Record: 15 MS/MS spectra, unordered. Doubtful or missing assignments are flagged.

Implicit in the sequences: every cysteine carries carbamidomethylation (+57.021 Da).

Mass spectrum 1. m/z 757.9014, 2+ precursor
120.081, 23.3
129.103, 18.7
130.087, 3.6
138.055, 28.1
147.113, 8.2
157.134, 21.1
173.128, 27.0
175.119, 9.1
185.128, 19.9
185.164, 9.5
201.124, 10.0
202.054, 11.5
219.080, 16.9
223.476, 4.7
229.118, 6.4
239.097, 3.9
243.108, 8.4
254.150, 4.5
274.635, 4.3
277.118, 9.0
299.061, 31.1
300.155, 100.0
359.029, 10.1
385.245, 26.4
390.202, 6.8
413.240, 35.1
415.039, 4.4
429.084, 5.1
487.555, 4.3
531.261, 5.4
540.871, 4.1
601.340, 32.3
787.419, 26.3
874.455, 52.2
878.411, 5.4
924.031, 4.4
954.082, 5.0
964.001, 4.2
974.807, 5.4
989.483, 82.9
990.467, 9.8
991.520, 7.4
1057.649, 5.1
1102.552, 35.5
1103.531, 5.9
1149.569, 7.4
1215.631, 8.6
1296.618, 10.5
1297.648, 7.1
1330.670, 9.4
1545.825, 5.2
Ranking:
* LADLIDSWGGQAIR [99%]
Elemental formula: C67H107N19O21 | Backbone bonds with an ion: 8 of 13 | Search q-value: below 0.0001 | Source protein: Uncharacterized aminotransferase OR putativesoluble hydrogenase, small subunit (NVIE_011960, A0A060HFQ8) | Residues: 91-104 | Taxon: Nitrososphaera viennensis | Order not fixed by the main ion series: L1-A2, G9-I13
Ion assignments:
a2: 157.134
y1: 175.119
b2: 185.128
internal DL-CO: 201.124
internal DL: 229.118
internal GGQ: 243.108
b3: 300.155
a4: 385.245
b4: 413.240
y6: 601.340
y7: 787.419
y8: 874.455
y9: 989.483
y10: 1102.552
y11: 1215.631
y12: 1330.670

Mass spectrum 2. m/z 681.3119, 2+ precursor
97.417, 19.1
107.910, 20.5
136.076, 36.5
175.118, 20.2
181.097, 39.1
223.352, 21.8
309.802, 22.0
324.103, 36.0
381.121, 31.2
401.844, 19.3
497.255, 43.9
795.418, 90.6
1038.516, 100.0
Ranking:
* YCGWGQIGQHR [99%]
Elemental formula: C59H84N20O16S | Backbone bonds with an ion: 5 of 10 | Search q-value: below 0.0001 | Source protein: Large ribosomal subunit protein uL15 (rpl15p, A0A060HG71) | Residues: 16-26 | Taxon: Nitrososphaera viennensis | Order not fixed by the main ion series: Y1-C2, G5-I7, G8-H10
Ion assignments:
immonium Y: 136.076
y1: 175.118
b2: 324.103
b3: 381.121
y4: 497.255
y7: 795.418
y9: 1038.516

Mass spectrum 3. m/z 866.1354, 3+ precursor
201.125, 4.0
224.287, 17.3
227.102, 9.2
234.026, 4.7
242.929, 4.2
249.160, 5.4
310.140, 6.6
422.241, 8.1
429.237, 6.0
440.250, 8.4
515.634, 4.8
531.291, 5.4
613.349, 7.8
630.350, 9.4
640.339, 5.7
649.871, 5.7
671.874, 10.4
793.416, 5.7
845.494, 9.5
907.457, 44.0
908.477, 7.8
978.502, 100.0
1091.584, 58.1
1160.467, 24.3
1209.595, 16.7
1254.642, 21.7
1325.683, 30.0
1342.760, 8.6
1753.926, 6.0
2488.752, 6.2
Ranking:
* RGIKLNYPETVAYIANYVVEGAR [90%]
Elemental formula: C118H186N32O34 | Backbone bonds with an ion: 9 of 22 | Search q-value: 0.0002 | Source protein: Urease subunit gamma (ureA1, A0A060HRA1) | Residues: 26-48 | Taxon: Nitrososphaera viennensis | Order not fixed by the main ion series: R1-Y7, P8-V11, V19-R23
Ion assignments:
internal PE: 227.102
y5: 531.291
y6: 630.350
b12²⁺: 671.874
y7: 793.416
b7: 845.494
y8: 907.457
y9: 978.502
y10: 1091.584
y11: 1254.642
y12: 1325.683
b12: 1342.760

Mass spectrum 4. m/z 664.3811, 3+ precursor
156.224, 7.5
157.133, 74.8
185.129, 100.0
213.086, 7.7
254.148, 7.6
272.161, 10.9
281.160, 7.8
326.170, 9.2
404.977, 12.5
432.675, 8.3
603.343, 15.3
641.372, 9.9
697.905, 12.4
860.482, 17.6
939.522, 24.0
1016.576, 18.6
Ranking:
* IASPDIIHKSDAGGVKVGVK [90%]
Elemental formula: C88H151N25O27 | Backbone bonds with an ion: 6 of 19 | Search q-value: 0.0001 | Source protein: Acetyl-CoA synthetase (ADP-forming) (NVIE_024650, A0A060HJJ1) | Residues: 530-549 | Taxon: Nitrososphaera viennensis | Order not fixed by the main ion series: P4-I6, H8-K9, S10-K20
Ion assignments:
a2: 157.133
b2: 185.129
internal PD: 213.086
b3-H2O: 254.148
b3: 272.161
internal PDI: 326.170
y13²⁺: 641.372
y14²⁺: 697.905
y17²⁺: 860.482
y19²⁺: 939.522
y11: 1016.576

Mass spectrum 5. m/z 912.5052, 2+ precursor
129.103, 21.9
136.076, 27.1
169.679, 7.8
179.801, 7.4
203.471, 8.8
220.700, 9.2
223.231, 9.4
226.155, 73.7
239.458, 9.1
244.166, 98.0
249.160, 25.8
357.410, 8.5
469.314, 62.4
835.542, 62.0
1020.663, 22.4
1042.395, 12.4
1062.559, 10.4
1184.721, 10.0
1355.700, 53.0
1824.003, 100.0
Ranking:
* LYGSGYYGKPLGVPKPK [90%]
Elemental formula: C88H134N20O22 | Backbone bonds with an ion: 4 of 16 | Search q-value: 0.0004 | Source protein: tRNA-splicing endonuclease (endA2, A0A060HD49) | Residues: 28-44 | Taxon: Nitrososphaera viennensis | Order not fixed by the main ion series: L1-Y7, G8-K9, P10-V13, P14-K15, P16-K17
Ion assignments:
y1-H2O: 129.103
immonium Y: 136.076
y2-H2O: 226.155
y2: 244.166
a2: 249.160
y4: 469.314
y8: 835.542
y10: 1020.663
b13: 1355.700
precursor: 1824.003

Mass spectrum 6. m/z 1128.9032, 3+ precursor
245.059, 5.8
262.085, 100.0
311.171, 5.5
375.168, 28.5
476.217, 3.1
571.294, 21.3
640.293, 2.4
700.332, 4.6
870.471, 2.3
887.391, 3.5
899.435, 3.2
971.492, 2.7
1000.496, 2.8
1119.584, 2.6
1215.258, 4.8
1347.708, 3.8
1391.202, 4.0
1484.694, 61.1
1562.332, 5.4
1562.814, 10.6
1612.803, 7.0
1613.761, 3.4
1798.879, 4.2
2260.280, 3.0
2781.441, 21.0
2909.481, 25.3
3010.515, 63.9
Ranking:
* NM(+15.99)ITGASEADAAILVISVKPGETEASIEPGGQGR [90%]
Elemental formula: C142H238N40O53S | Backbone bonds with an ion: 11 of 33 | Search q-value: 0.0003 | Source protein: Elongation factor 1-alpha (ef1a, A0A060HQ54) | Residues: 103-136 | Taxon: Nitrososphaera viennensis | Order not fixed by the main ion series: N1-M2, G5-A6, E8-I16, S17-V18, P20-E24, A25-I27, P29-R34
Ion assignments:
b2-NH3: 245.059
b2: 262.085
b3-CH4SO: 311.171
b3: 375.168
b4: 476.217
y6: 571.294
y7: 700.332
y10: 971.492
y27²⁺: 1347.708
y28²⁺: 1391.202
y15: 1484.694
y32²⁺: 1562.332
y16: 1612.803
y18: 1798.879
y28: 2781.441
y30: 2909.481
y31: 3010.515

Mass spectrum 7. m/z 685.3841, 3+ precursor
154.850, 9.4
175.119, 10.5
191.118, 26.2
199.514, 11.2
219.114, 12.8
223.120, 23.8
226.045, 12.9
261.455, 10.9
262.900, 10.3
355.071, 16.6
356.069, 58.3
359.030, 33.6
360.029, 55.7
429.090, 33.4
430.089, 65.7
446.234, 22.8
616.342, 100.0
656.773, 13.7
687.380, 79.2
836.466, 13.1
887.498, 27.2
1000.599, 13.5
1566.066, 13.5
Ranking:
* AFPANVNVAAVLSLAGIGVDR [90%]
Elemental formula: C92H152N26O27 | Backbone bonds with an ion: 6 of 20 | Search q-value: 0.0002 | Source protein: L-aspartate dehydrogenase (nadX, A0A060HLV1) | Residues: 193-213 | Taxon: Nitrososphaera viennensis | Order not fixed by the main ion series: A1-F2, P3-L12, S13-L14, G16-I17, G18-D20
Ion assignments:
y1: 175.119
a2: 191.118
b2: 219.114
y4: 446.234
y6: 616.342
y7: 687.380
y9: 887.498

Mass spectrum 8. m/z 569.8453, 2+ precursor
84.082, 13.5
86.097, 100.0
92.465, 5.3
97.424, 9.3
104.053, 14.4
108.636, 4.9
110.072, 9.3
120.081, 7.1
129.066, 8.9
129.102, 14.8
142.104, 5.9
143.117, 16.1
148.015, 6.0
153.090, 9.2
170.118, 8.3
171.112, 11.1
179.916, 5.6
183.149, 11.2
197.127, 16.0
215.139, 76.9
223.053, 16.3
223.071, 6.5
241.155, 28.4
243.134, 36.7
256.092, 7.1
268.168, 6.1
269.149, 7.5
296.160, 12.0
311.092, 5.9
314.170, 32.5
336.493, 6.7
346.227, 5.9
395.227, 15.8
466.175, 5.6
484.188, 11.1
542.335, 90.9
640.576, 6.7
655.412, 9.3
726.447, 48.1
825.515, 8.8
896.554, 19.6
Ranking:
* EIAVALPGLQK [99%]
Elemental formula: C52H91N13O15 | Backbone bonds with an ion: 4 of 10 | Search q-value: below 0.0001 | Source protein: D-aminoacyl-tRNA deacylase (dtdA, A0A060HF56) | Residues: 108-118 | Taxon: Nitrososphaera viennensis | Order not fixed by the main ion series: E1-I2, L6-K11
Ion assignments:
immonium K-NH3: 84.082
immonium L/I: 86.097
y1-H2O: 129.102
internal AV-CO: 143.117
internal AV: 171.112
a2: 215.139
b2: 243.134
b3-H2O: 296.160
b3: 314.170
b4-H2O: 395.227
y6: 655.412
y7: 726.447
y8: 825.515
y9: 896.554

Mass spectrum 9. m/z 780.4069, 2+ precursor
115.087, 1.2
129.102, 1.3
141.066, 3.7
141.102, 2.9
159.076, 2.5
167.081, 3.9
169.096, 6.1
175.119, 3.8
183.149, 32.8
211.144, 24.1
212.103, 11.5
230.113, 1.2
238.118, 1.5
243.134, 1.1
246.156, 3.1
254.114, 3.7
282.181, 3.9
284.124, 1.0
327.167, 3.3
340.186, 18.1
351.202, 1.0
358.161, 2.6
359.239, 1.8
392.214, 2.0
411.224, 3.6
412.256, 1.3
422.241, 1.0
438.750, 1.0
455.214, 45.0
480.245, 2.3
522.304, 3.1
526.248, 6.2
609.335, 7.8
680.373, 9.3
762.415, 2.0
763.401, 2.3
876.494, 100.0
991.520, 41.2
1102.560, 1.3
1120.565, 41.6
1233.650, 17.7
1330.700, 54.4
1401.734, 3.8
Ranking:
* ASAPLEDPVASYIAR [99%]
Elemental formula: C69H110N18O23 | Backbone bonds with an ion: 12 of 14 | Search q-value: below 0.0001 | Source protein: Uncharacterized protein (NVIE_004270, A0A060HN22) | Residues: 167-181 | Taxon: Nitrososphaera viennensis | Order not fixed by the main ion series: A1-S2, P8-V9
Ion assignments:
b2-H2O: 141.066
internal AP-CO: 141.102
b2: 159.076
internal AP: 169.096
y1: 175.119
internal PL-CO: 183.149
internal PL: 211.144
b3-H2O: 212.103
b3: 230.113
internal LE: 243.134
y2: 246.156
internal APL: 282.181
b4: 327.167
internal PLE: 340.186
internal LED: 358.161
y3: 359.239
internal APLE: 411.224
b5-H2O: 422.241
y8²⁺: 438.750
internal PLED: 455.214
y4: 522.304
y5: 609.335
y6: 680.373
y7-NH3: 762.415
y8: 876.494
y9: 991.520
y10-H2O: 1102.560
y10: 1120.565
y11: 1233.650
y12: 1330.700
y13: 1401.734

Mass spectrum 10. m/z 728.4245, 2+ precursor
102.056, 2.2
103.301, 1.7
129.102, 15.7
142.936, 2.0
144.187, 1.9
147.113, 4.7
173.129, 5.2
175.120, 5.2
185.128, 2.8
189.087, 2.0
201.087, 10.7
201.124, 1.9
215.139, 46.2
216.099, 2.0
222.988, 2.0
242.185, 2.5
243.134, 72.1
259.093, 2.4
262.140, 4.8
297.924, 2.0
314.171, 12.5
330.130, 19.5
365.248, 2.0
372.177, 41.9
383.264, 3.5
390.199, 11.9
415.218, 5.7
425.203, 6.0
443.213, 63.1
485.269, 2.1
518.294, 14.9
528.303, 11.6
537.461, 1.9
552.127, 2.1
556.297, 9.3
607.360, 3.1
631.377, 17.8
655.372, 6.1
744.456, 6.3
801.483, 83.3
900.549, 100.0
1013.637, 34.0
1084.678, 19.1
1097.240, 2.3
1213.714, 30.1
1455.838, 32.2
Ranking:
* IEEAIVGLLKQDK [99%]
Elemental formula: C65H114N16O21 | Backbone bonds with an ion: 11 of 12 | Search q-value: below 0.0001 | Source protein: 3-isopropylmalate dehydrogenase (leuB, A0A060HEI4) | Residues: 306-318 | Taxon: Nitrososphaera viennensis | Order not fixed by the main ion series: I1-E2
Ion assignments:
immonium E: 102.056
y1-H2O: 129.102
y1: 147.113
internal AI: 185.128
internal EA: 201.087
a2: 215.139
internal LK: 242.185
b2: 243.134
internal EE: 259.093
y2: 262.140
internal EAI: 314.171
internal EEA: 330.130
b3: 372.177
internal IVGL: 383.264
y3: 390.199
a4: 415.218
b4-H2O: 425.203
b4: 443.213
internal LKQD: 485.269
y4: 518.294
a5: 528.303
b5: 556.297
y11²⁺: 607.360
y5: 631.377
b6: 655.372
y6: 744.456
y7: 801.483
y8: 900.549
y9: 1013.637
y10: 1084.678
y11: 1213.714
precursor: 1455.838

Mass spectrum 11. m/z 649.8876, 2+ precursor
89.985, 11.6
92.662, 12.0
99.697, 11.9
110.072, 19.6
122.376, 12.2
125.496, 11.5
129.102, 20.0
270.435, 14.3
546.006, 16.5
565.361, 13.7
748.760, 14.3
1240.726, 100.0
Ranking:
* KLEPLKENLSK [60%]
* something else [40%]
Ion assignments:
y1-H2O: 129.102

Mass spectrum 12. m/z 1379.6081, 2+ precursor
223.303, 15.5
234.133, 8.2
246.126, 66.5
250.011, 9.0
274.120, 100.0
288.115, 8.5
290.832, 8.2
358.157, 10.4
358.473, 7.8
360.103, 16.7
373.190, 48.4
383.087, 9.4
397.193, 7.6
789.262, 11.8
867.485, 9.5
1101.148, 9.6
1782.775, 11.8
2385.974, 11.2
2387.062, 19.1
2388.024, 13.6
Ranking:
* CLVPGCDCAQYMDKIETIDEDLL [60%]
* something else [40%]
Ion assignments:
a2: 246.126
b2: 274.120
internal DED: 360.103
b3: 373.190

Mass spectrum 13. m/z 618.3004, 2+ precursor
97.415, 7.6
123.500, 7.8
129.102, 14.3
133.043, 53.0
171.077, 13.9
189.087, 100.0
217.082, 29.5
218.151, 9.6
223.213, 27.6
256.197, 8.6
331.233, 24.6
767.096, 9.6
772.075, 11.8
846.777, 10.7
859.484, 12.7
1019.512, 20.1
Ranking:
* SECTENAILAK [90%]
Elemental formula: C50H86N14O20S | Backbone bonds with an ion: 4 of 10 | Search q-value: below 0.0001 | Source protein: Uncharacterized protein (NVIE_004550, A0A060HD33) | Residues: 57-67 | Taxon: Nitrososphaera viennensis | Order not fixed by the main ion series: S1-E2, T4-I8, A10-K11
Ion assignments:
y1-H2O: 129.102
immonium C(cam): 133.043
a2: 189.087
b2: 217.082
y2: 218.151
y3: 331.233
y8: 859.484
y9: 1019.512

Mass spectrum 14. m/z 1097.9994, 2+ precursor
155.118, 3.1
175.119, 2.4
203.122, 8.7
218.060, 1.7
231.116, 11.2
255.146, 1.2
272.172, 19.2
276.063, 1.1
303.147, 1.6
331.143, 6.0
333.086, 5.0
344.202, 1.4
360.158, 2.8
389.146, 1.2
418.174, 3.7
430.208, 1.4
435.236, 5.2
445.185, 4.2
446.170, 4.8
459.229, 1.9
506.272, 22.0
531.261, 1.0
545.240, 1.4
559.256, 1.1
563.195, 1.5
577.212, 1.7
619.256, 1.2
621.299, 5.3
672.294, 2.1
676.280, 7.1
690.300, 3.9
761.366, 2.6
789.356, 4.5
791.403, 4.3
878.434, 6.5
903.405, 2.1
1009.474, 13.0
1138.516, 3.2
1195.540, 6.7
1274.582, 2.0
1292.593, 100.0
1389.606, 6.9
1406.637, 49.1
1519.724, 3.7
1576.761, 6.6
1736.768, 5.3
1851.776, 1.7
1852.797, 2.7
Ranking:
* VMLDCGINPGEMSGLDAYPR [99%]
Elemental formula: C92H147N25O31S3 | Backbone bonds with an ion: 17 of 19 | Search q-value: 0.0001 | Source protein: Transcription termination factor FttA (fttA, A0A060HNU8) | Residues: 273-292 | Taxon: Nitrososphaera viennensis | Order not fixed by the main ion series: V1-M2, G14-L15
Ion assignments:
y1: 175.119
a2: 203.122
internal CG: 218.060
b2: 231.116
y2-NH3: 255.146
y2: 272.172
internal DC: 276.063
internal CGI: 331.143
internal DCG: 333.086
b3: 344.202
internal MLD: 360.158
internal LDC: 389.146
y3: 435.236
internal CGIN: 445.185
internal LDCG: 446.170
b4: 459.229
y4: 506.272
b5: 619.256
y5: 621.299
b6: 676.280
a7: 761.366
b7: 789.356
y7: 791.403
y8: 878.434
b8: 903.405
y9: 1009.474
y10: 1138.516
y11: 1195.540
y12-H2O: 1274.582
y12: 1292.593
y13-NH3: 1389.606
y13: 1406.637
y14: 1519.724
y15: 1576.761
y16: 1736.768
y17: 1851.776

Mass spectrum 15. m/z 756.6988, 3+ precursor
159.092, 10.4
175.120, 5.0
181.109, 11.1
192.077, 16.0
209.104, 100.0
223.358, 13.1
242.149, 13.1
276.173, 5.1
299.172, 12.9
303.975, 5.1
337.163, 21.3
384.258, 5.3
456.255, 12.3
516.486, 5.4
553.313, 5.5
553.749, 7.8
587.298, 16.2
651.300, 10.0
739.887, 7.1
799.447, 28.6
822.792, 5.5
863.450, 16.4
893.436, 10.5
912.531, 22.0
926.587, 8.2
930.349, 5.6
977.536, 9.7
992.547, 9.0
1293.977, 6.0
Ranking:
* AHQTGCINSHWILVM(+15.99)PTMR [60%]
* AHQTGCINSHWILVMPTM(+15.99)R [30%]
Same sequence; the site is what is uncertain.
Source protein: 4-hydroxybutyryl-CoA dehydratase (NVIE_017160, A0A060HL93) | Residues: 186-204 | Taxon: Nitrososphaera viennensis
Ion assignments (best match):
immonium W: 159.092
y1: 175.120
a2: 181.109
b2: 209.104
b3: 337.163
b10²⁺: 553.749
y5-CH4SO: 587.298
y5: 651.300
y7-CH4SO: 799.447
y7: 863.450
y8-CH4SO: 912.531

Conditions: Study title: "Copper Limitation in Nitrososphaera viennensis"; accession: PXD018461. Biological source: Nitrososphaera viennensis EN76. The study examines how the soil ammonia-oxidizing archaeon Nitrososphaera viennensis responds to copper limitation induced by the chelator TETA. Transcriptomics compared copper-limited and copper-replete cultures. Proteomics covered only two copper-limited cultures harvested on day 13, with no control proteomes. The digestion used trypsin. These spectra were measured on Q Exactive Plus. These are deconvoluted peaks, so an ion of higher charge, the precursor included, can appear at its 1+ m/z.